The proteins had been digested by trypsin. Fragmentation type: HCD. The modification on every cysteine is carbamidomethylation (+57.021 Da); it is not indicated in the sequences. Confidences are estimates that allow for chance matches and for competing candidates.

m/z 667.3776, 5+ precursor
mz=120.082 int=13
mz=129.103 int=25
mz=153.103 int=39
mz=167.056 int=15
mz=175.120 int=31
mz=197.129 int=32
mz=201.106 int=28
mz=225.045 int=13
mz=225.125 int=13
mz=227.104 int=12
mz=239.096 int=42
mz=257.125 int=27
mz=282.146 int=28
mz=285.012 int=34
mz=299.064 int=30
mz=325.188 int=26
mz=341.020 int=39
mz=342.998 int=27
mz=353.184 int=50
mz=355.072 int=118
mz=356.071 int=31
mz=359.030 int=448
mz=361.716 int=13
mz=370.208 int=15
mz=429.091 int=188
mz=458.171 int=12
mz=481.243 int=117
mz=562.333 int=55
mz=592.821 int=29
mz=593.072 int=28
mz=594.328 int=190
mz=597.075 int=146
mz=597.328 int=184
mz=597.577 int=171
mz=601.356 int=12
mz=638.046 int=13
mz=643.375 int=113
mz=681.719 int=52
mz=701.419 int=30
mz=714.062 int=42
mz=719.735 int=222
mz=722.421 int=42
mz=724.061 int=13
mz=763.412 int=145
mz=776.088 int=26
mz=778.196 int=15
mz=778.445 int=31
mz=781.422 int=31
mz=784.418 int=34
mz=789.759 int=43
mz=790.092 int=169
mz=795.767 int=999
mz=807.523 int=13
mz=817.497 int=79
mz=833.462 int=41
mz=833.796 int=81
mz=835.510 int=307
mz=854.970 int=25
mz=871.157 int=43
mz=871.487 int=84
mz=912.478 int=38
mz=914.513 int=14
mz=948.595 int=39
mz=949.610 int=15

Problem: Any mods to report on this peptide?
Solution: The answer is yes: cyclisation to pyroglutamate on the N-terminus.

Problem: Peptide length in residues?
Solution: Residue count: 29.

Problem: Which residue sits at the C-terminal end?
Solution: It is arginine (R).

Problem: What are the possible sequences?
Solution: [Gln->pyro-Glu]-QIGAQLKLLPMNDQIRELQTIIRDKTASR
Match confidence: 0.99
Other contenders: none

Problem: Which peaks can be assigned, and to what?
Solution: y1 at 175.120; a2 at 197.129; b2 at 225.125; internal-GAQ at 257.125; b3 at 282.146; a4 at 325.188; b4 at 353.184; b7(2+) at 361.716; internal-IGAQ at 370.208; internal-PMND at 458.171; b5 at 481.243; y5 at 562.333; b6 at 594.328; y16(3+) at 643.375; y17(3+) at 681.719; y12(2+) at 701.419; y18(3+) at 719.735; b7 at 722.421; y19(3+) at 763.412; y20(3+) at 795.767; b8-H2O at 817.497; y7 at 833.462; b8 at 835.510; y22(3+) at 871.157; y22(3+) iso1 at 871.487; b9 at 948.595

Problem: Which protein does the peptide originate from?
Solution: Uracil phosphoribosyltransferase homolog (UPRT, Q96BW1), residues 105 to 133.

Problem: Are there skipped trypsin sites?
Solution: 4 in total, after K7, R16, R23 and K25.

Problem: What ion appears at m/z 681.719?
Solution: m/z 681.719 is identified as y17(3+), representing the last 17 residues (DQIRELQTIIRDKTASR), charge 3+.